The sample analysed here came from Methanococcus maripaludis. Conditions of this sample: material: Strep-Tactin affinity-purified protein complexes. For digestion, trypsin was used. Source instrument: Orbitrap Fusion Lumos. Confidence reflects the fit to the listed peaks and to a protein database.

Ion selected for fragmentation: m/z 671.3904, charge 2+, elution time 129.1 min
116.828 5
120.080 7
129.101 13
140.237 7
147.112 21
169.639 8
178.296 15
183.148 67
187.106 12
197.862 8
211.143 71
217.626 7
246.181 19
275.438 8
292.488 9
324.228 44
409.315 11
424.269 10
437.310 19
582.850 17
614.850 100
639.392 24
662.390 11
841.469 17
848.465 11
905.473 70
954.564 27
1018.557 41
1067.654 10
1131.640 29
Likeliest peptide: IPLLGQEM[+15.9949]VVVK
Probability: 0.99
PTMs: oxidation on M8
Elemental formula: C61H108N14O17S
Monoisotopic mass: 1340.7738 Da
Precursor mass error: -5.6 ppm
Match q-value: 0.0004
Protein match: S-layer protein (slp, Q6M088)
Precursor neutral mass: 1340.766 Da
Stretches of unproven order: G5-V10
Assigned peaks: y11++ 614.850, b2 211.143, y8 905.473, a2 183.148, b3 324.228, y9 1018.557, y10 1131.640, y9-CH4SO 954.564, prec-CH4SO++ 639.392, y1 147.112, b4 437.310, y2 246.181, y11-CH4SO++ 582.850, y1-H2O 129.101, prec-H2O++ 662.390, a4 409.315